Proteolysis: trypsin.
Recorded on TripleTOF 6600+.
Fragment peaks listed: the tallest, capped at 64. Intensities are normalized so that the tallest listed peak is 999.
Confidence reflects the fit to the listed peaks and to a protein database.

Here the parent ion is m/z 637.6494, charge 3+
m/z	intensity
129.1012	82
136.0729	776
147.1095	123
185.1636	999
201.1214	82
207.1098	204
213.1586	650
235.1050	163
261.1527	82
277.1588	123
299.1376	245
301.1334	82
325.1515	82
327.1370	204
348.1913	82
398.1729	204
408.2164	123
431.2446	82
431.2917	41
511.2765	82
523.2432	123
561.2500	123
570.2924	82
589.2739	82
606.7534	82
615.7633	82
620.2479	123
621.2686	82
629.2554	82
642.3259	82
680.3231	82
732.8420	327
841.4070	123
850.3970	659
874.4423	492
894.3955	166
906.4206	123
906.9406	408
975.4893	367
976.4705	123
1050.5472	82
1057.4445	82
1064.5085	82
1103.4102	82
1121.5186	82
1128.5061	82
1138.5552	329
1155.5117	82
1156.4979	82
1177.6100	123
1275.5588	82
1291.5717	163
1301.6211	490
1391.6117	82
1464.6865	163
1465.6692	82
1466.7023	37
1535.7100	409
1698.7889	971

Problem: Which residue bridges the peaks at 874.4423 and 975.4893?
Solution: A gap of 101.0470 fits threonine (T), residue mass 101.0477.

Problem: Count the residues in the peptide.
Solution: Length: 15 residues.

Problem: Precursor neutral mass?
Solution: 1909.926 Da, obtained as 3 × (m/z − 1.00728).

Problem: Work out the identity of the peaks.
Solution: y_2 +NK = 261.1527 | y_3 +F = 408.2164 | y_4 +D = 523.2432 | y_7 +HTL = 874.4423 | y_8 +T = 975.4893 | y_9 +Y = 1138.5552 | y_10 +Y = 1301.6211 | y_11 +Y = 1464.6865 | y_11(2+) = 732.8420 | y_12 +A = 1535.7100 | y_13 +Y = 1698.7889 | y_14(2+) +L = 906.4206 | b_2 +VL = 213.1586 | y_1-H2O = 129.1012 | y_9-NH3 = 1121.5186 | a_2 = 185.1636 | internal-YA = 235.1050 | internal-LYA = 348.1913 | internal-YAY = 398.1729 | immonium Y = 136.0729

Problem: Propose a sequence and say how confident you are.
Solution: VLYAYYYTHTLDFNK
Probability: 99%

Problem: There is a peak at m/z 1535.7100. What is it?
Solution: m/z: 1535.7100 | Ion: y_12 | Description: the last 12 residues (AYYYTHTLDFNK), charge 1+